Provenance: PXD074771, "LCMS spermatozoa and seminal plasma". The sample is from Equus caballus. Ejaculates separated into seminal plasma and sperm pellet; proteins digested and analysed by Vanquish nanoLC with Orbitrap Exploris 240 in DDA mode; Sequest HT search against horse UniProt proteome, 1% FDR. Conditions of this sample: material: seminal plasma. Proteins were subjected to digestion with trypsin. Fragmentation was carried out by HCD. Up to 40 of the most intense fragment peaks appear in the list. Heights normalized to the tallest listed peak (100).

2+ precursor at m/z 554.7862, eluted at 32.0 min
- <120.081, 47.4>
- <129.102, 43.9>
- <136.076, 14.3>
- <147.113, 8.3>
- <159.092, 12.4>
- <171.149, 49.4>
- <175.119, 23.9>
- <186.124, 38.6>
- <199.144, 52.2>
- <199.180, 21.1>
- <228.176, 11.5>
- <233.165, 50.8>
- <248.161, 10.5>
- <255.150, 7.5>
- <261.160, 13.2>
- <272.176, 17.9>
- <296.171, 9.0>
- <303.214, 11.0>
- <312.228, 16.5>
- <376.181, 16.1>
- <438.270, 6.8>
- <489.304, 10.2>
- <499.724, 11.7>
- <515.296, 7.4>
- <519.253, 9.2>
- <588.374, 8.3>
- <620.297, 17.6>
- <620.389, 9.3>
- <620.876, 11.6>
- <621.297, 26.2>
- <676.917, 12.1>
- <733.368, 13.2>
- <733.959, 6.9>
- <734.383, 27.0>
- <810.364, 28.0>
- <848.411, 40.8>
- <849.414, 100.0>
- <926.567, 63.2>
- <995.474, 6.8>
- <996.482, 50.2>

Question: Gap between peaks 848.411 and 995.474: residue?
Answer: The peaks are 147.063 apart, matching phenylalanine (F) with residue mass 147.068.

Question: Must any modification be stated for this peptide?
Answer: No reportable modification.

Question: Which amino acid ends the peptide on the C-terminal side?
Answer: Arginine (R)

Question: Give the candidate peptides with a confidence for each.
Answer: IFDLTQTDR (prob. 99%)

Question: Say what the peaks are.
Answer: 175.119: y1+, 519.253: y4+, 620.297: y5+, 848.411: y7+, 995.474: y8+, 261.160: b2+, 376.181: b3+, 233.165: a2+, 120.081: immonium F

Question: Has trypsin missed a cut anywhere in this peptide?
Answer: No missed sites.

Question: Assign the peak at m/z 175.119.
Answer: The identity of the m/z 175.119 peak is y1+: the last residue (R), charge 1+.

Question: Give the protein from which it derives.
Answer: Lipocalin/cytosolic fatty-acid binding domain-containing protein (LOC100053653, A0A5F5PJ61), residues 167 to 175.